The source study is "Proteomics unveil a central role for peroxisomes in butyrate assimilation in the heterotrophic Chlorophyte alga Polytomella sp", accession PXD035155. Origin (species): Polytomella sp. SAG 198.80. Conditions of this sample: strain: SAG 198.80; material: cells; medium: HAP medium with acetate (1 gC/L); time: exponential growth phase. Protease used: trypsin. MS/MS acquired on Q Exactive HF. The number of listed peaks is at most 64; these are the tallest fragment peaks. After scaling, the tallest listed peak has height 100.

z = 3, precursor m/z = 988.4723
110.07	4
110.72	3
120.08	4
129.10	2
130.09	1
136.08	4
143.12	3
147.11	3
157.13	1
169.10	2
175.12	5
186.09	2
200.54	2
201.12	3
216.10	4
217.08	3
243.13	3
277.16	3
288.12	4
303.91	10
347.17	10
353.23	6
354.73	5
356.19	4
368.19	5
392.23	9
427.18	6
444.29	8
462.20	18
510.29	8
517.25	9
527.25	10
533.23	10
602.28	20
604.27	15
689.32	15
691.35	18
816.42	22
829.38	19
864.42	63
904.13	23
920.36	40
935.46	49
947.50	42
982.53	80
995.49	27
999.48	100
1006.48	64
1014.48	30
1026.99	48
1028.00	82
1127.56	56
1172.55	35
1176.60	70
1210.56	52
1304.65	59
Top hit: HFDC[Carbamidomethyl]TSATPAEESILGAGLAAFLAAN[Deamidated]GDR
Reliability: 0.90
PTMs: carbamidomethylation on C4 and deamidation on N26 | Formula: C127H195N35O45S | Theoretical neutral mass: 2962.3767 Da | Mass error: +6.2 ppm | Intensity explained: 29% | Backbone bonds with an ion: 10 of 28 | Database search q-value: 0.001 | Protein: NADP-dependent oxidoreductase domain-containing protein (PPAR00522_LOCUS21660, A0A7S0VKS4) | Location: 126-154
Ion assignments: 110.07 imm. H | 120.08 imm. F | 175.12 y1 | 186.09 internal GAG | 347.17 y3 | 462.20 y4 | 533.23 y5 | 604.27 y6 | 864.42 y8 | 920.36 b8 | 935.46 y9 | 1176.60 y12 | 1304.65 y14